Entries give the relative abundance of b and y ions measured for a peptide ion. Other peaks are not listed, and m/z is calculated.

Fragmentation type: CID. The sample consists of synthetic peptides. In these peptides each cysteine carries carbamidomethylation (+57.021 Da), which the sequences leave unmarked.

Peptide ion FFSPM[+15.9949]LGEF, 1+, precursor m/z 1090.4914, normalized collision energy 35
352.150 / 0.2 "y3"
382.176 / 0.8 "b3"
465.234 / 3.3 "y4"
479.229 / 0.2 "b4"
612.270 / 2.2 "y5"
626.264 / 4.3 "b5"
709.323 / 100.0 "y6"
739.348 / 14.8 "b6"
796.355 / 42.7 "y7"
796.370 / 42.7 "b7"
925.412 / 49.7 "b8"
943.423 / 2.7 "y8"

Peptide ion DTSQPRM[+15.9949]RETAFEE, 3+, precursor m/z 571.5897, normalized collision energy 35
217.082 / 2.1 "b2"
277.103 / 2.4 "y2"
304.114 / 0.1 "b3"
343.167 / 0.1 "b6^2"
424.171 / 1.6 "y3"
432.173 / 0.9 "b4"
441.204 / 0.1 "y7^2"
494.735 / 0.7 "b8^2"
514.721 / 1.3 "y8^2"
529.225 / 0.8 "b5"
559.256 / 0.9 "b9^2"
592.772 / 0.3 "y9^2"
596.256 / 0.2 "y5"
609.780 / 1.2 "b10^2"
641.298 / 7.5 "y10^2"
645.299 / 8.1 "b11^2"
685.326 / 0.4 "b6"
705.328 / 1.8 "y11^2"
718.833 / 33.0 "b12^2"
725.299 / 0.6 "y6"
748.844 / 19.1 "y12^2"
783.354 / 100.0 "b13^2"
799.367 / 0.1 "y13^2"
832.362 / 0.1 "b7"
881.400 / 0.2 "y7"
988.463 / 0.1 "b8"
1028.435 / 0.1 "y8"

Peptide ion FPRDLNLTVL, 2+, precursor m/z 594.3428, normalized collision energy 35
231.170 / 8.8 "y2"
245.128 / 0.5 "b2"
315.174 / 0.1 "b5^2"
332.218 / 2.6 "y3"
372.195 / 0.4 "b6^2"
401.230 / 3.8 "b3"
428.737 / 3.9 "b7^2"
445.302 / 2.0 "y4"
472.282 / 4.7 "y8^2"
479.261 / 21.8 "b8^2"
516.257 / 1.1 "b4"
528.795 / 100.0 "b9^2"
559.345 / 0.7 "y5"
629.341 / 1.9 "b5"
672.429 / 0.4 "y6"
743.383 / 4.5 "b6"
787.456 / 0.5 "y7"
856.468 / 14.4 "b7"
943.557 / 2.1 "y8"
957.515 / 27.1 "b8"
1040.610 / 0.4 "y9"
1056.584 / 7.6 "b9"